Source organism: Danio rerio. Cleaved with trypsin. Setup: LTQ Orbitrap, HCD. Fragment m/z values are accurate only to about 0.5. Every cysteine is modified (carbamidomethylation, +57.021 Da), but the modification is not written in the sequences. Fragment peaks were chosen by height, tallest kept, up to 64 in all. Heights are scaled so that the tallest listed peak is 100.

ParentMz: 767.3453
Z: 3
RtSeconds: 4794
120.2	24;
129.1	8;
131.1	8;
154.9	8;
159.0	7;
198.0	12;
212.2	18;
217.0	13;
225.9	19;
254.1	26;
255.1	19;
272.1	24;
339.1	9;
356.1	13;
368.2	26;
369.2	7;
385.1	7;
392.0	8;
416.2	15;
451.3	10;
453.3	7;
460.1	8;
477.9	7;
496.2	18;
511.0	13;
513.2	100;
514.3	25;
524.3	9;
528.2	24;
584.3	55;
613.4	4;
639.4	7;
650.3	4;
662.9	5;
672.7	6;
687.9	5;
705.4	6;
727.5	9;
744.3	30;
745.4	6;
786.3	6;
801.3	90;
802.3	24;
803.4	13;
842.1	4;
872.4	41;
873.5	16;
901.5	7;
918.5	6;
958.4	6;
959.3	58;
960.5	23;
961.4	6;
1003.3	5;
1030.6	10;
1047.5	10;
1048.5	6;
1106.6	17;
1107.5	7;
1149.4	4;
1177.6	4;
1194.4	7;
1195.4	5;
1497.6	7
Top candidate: (+26)-INNCKFDEFFSAGCAPGSPR (prob. 90%)
Precursor error: -0.4 ppm
Matched intensity: 70%
Bond coverage: 15 of 19
Species: Bos taurus
Residues the ladder does not order: I1-N2, K5-F6, G17-S18, P19-R20
Peak identities:
immonium F: 120.2
b(2): 254.1
y(2): 272.1
b(3): 368.2
b(3) 13C: 369.2
y(4): 416.2
y(5)-NH3: 496.2
y(5): 513.2
y(5) 13C: 514.3
b(8)²⁺: 524.3
b(4): 528.2
y(6): 584.3
y(7): 744.3
y(7) 13C: 745.4
b(6)-NH3: 786.3
y(8): 801.3
y(8) 13C: 802.3
y(9): 872.4
y(9) 13C: 873.5
b(7): 918.5
y(10): 959.3
y(10) 13C: 960.5
b(8): 1047.5
b(8) 13C: 1048.5
y(11): 1106.6
y(11) 13C: 1107.5
b(9): 1194.4
b(9) 13C: 1195.4
y(14): 1497.6